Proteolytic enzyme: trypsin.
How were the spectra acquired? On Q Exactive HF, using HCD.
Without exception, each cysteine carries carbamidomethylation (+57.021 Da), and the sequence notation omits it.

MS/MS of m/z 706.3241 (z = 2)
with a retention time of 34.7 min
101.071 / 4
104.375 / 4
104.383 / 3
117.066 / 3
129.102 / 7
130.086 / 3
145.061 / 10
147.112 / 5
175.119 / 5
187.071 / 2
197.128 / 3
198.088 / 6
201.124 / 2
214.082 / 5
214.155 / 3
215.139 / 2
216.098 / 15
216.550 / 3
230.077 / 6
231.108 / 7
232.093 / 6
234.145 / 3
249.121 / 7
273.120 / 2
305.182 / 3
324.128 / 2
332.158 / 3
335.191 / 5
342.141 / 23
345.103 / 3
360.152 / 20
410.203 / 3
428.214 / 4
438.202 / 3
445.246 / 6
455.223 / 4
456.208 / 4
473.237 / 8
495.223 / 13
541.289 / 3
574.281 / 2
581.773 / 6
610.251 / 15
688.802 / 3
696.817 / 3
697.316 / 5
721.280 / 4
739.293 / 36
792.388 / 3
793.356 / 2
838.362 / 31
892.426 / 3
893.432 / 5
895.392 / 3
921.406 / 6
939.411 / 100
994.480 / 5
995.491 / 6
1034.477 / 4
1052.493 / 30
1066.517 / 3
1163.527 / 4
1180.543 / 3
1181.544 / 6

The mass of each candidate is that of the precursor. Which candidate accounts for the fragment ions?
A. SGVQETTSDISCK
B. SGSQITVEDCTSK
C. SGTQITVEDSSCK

Candidate B.

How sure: 0.99
Annotation: [(101.071, "Imm-Q"), (117.066, "a2"), (129.102, "y1-H2O"), (130.086, "y1-NH3"), (145.061, "b2"), (147.112, "y1"), (197.128, "internal IT-H2O"), (198.088, "internal SQ-H2O"), (201.124, "internal TV"), (214.082, "b3-H2O"), (215.139, "internal IT"), (216.098, "internal SQ"), (232.093, "b3"), (234.145, "y2"), (273.120, "internal GSQ"), (332.158, "a4"), (335.191, "y3"), (342.141, "b4-H2O"), (360.152, "b4"), (455.223, "b5-H2O"), (456.208, "b5-NH3"), (473.237, "b5"), (495.223, "y4"), (574.281, "b6"), (581.773, "y10-H2O 2+"), (610.251, "y5"), (697.316, "parent-H2O 2+"), (721.280, "y6-H2O"), (739.293, "y6"), (838.362, "y7"), (921.406, "y8-H2O"), (939.411, "y8"), (1034.477, "y9-H2O"), (1052.493, "y9"), (1163.527, "y10-NH3"), (1180.543, "y10")]